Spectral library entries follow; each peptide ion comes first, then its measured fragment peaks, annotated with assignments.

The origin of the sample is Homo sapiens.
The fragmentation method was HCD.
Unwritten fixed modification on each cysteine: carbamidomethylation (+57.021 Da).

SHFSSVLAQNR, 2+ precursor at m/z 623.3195
110.071  5% <Imm-H>
134.993  1%
136.076  5%
152.082  3%
166.061  3%
167.093  4%
175.119  8% <y1>
179.093  2%
187.145  1%
195.088  6%
197.103  12% <a2>
207.087  4% <b2-H2O>
208.071  14%
213.993  2%
215.140  3%
225.098  100% <b2>
231.020  3%
239.095  3%
255.019  7%
271.015  1%
275.010  3%
284.010  1%
285.136  3% <internal HF>
288.041  4%
289.027  1%
289.163  4% <y2>
295.112  1%
306.989  5%
313.024  9%
317.022  2%
322.188  2%
338.183  2%
354.158  4% <b3-H2O>
372.166  31% <b3>
386.694  19%
409.220  6%
417.223  3% <y3>
459.194  4% <b4>
488.257  11% <y4>
524.682  15%
525.182  22%
528.224  3% <b5-H2O>
571.127  1%
579.805  10% <y10++>
596.799  6%
601.341  15% <y5>
605.809  2%
609.176  4%
614.316  7% <parent-H2O++>
627.288  5% <b6-H2O>
641.149  1%
645.308  1%
700.409  9% <y6>
758.387  3% <b7>
772.383  8%
773.398  5%
787.440  18% <y7>
840.939  3%
856.470  1% <y8-H2O>
874.473  56% <y8>
876.495  4%
902.466  3%
1003.529  5% <y9-H2O>
1021.540  90% <y9>
Confidence in the match: confident